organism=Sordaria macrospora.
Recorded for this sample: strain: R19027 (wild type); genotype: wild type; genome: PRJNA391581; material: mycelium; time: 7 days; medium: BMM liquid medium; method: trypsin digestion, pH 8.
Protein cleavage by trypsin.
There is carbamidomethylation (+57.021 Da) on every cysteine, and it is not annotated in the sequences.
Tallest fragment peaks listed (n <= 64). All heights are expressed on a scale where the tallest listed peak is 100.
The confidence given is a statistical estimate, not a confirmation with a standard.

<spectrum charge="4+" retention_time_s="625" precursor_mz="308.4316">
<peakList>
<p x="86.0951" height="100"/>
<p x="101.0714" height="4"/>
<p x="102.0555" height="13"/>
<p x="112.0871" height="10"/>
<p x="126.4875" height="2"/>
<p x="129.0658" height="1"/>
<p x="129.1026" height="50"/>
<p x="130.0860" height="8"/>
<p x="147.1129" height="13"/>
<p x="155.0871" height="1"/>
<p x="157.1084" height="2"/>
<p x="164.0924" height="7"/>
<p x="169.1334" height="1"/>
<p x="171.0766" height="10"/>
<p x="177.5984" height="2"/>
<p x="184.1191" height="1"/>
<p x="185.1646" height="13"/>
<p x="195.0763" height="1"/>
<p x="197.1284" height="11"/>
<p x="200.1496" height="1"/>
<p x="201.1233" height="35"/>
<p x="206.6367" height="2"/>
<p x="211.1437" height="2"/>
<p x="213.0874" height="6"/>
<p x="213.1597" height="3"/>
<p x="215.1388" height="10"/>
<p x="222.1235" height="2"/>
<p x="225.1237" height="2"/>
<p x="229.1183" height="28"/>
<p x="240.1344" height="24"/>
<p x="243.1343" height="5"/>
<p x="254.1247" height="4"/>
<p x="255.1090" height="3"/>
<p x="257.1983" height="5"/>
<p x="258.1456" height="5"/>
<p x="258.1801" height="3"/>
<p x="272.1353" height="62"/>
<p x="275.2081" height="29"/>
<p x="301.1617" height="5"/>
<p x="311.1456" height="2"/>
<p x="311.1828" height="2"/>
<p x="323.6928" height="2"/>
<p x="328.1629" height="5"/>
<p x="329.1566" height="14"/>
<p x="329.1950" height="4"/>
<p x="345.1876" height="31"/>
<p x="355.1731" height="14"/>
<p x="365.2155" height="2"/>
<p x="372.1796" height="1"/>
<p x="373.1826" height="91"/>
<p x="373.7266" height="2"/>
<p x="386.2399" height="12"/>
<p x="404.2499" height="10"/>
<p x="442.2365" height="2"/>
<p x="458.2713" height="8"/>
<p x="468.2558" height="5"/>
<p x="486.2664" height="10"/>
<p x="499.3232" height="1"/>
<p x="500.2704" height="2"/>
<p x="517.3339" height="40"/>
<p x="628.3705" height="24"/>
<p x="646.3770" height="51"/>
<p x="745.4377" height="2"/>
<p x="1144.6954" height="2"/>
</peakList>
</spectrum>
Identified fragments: 147.1129 = y1, 275.2081 = y2, 404.2499 = y3, 517.3339 = y4, 646.3770 = y5, 323.6928 = y5(2+), 745.4377 = y6, 272.1353 = b2, 373.1826 = b3, 486.2664 = b4, 129.1026 = y1-18, 130.0860 = y1-17, 257.1983 = y2-18, 258.1801 = y2-17, 386.2399 = y3-18, 499.3232 = y4-18, 628.3705 = y5-18, 254.1247 = b2-18, 255.1090 = b2-17, 355.1731 = b3-18, 468.2558 = b4-18, 345.1876 = a3, 458.2713 = a4, 185.1646 = internal LV-28, 197.1284 = internal TL-18, 201.1233 = internal VE-28, 213.1597 = internal LV, 215.1388 = internal TL, 225.1237 = internal EI-18, 229.1183 = internal VE, 240.1344 = internal EK-18, 243.1343 = internal EI, 258.1456 = internal EK, 500.2704 = internal EIEK, 86.0951 = immonium L/I, 102.0555 = immonium E, 112.0871 = immonium R-17
Hits: {"RDTLVEIEKK": "99%"}
Calculated monoisotopic mass: 1229.6980 Da
Matched intensity: 90%
Bonds covered: 8 of 9
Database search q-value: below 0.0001
Neutral mass: 1229.697 Da
Order taken from the database: R1-D2